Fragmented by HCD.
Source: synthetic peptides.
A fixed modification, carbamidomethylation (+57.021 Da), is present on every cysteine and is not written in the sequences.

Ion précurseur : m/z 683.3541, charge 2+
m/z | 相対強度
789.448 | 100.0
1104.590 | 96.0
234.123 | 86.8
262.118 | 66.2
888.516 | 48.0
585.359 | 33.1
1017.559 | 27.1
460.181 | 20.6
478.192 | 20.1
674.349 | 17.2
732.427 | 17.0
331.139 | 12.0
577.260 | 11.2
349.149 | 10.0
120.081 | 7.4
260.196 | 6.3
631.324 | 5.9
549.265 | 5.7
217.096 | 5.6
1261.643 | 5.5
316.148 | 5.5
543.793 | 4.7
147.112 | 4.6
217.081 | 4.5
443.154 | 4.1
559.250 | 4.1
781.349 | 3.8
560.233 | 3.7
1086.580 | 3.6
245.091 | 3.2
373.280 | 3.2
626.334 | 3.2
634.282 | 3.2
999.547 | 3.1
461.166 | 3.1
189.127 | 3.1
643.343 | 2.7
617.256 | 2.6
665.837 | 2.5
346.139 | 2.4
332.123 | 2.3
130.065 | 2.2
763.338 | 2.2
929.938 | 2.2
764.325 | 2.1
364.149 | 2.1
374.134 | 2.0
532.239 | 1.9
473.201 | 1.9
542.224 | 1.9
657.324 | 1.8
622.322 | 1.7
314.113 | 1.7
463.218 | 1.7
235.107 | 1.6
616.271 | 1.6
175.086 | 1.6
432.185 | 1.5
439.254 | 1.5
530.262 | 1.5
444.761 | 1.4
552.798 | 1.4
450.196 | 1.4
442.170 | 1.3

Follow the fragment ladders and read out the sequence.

At charge 2+, a precursor m/z of 683.3541 gives a neutral mass of 1364.694 Da.

Take water plus a proton (19.018) as the start and read the y series from the C-terminus:
y1 147.112: +128.094 = K
y2 260.196: +113.084 = L/I
y3 373.280: +113.084 = L/I
y5 585.359: +212.079 = possibly D + P (order not shown)
y6 732.427: +147.068 = F
y7 789.448: +57.021 = G
y8 888.516: +99.068 = V
y9 1017.559: +129.043 = E
y10 1104.590: +87.031 = S
The gap from the last y ion to the whole peptide (MH+) is 261.11, which corresponds to possibly F + N (order not shown)

b series read N-terminus first; origin at a proton (1.007):
b2 262.118: +261.111 = possibly F + N (order not shown)
b3 349.149: +87.031 = S
b4 478.192: +129.043 = E
b5 577.260: +99.068 = V
b6 634.282: +57.022 = G
b7 781.349: +147.067 = F

What the steps support is <261.111>SEVGF<212.079>LLK; they leave the rest open. Mass does not tell L from I, so L stands for either.

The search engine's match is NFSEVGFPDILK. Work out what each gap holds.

NF accounts for the 261.111 gap (calc. 261.111).
PD accounts for the 212.079 gap (calc. 212.080).
Peptide mass: 1364.698 Da (calculated).

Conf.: 0.99
Peaks accounted for:
147.112	y1
260.196	y2
373.280	y3
585.359	y5
732.427	y6
789.448	y7
888.516	y8
444.761	y8^2
1017.559	y9
1104.590	y10
552.798	y10^2
626.334	y11^2
262.118	b2
349.149	b3
478.192	b4
577.260	b5
634.282	b6
781.349	b7
999.547	y9-H2O
1086.580	y10-H2O
543.793	y10-H2O^2
245.091	b2-NH3
331.139	b3-H2O
332.123	b3-NH3
460.181	b4-H2O
461.166	b4-NH3
559.250	b5-H2O
560.233	b5-NH3
616.271	b6-H2O
617.256	b6-NH3
763.338	b7-H2O
764.325	b7-NH3
234.123	a2
450.196	a4
549.265	a5
674.349	prec-H2O^2
217.081	int SE
217.096	int FS-H2O
235.107	int FS
316.148	int SEV
346.139	int FSE-H2O
364.149	int FSE
439.254	int PDIL
463.218	int FSEV
120.081	immonium F